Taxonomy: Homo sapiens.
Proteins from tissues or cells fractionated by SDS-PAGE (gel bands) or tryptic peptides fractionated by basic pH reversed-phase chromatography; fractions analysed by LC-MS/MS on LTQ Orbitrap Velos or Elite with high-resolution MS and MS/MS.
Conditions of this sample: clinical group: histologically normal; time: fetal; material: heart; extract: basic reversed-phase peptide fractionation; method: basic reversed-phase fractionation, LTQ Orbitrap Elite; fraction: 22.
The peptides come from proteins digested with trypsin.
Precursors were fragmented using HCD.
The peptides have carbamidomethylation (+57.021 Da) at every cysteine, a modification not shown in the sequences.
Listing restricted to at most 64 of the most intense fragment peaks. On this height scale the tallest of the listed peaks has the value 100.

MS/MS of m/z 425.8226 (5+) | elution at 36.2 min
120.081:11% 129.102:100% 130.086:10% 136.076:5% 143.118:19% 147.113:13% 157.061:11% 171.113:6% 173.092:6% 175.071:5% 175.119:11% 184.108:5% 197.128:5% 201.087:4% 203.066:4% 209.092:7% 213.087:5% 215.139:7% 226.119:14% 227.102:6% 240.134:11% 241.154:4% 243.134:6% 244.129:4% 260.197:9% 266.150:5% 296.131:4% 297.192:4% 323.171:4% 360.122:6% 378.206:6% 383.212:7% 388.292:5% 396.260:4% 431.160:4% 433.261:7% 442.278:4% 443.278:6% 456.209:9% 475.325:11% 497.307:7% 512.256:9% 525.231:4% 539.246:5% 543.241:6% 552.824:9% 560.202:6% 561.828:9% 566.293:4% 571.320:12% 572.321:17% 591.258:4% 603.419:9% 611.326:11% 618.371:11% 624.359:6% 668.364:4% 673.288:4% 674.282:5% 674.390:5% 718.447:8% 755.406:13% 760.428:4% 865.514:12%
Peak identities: 147.11 [y1]; 260.20 [y2]; 388.29 [y3]; 475.33 [y4]; 603.42 [y5]; 718.45 [y6]; 865.51 [y7]; 433.26 [y7^2+]; 497.31 [y8^2+]; 561.83 [y9^2+]; 618.37 [y10^2+]; 203.07 [b2]; 543.24 [b5]; 129.10 [y1-H2O]; 130.09 [y1-NH3]; 552.82 [y9-H2O^2+]; 525.23 [b5-H2O]; 175.07 [a2]; 360.12 [internal PDM[Oxidation]]; 431.16 [internal PDM[Oxidation]A]; 456.21 [internal DKPD]; 560.20 [internal PDM[Oxidation]AE]; 673.29 [internal PDM[Oxidation]AEI]; 120.08 [imm(F)]
Interpretation: SDKPDM[Oxidation]AEIEKFDKSKLK, probability 99%
PTMs: oxidation on M6; Monoisotopic mass: 2124.0773 Da; Error: -0.3 ppm; Cleavages seen: 12 of 17; Protein: Thymosin beta-4 (TMSB4X, P62328); Residues: 2-19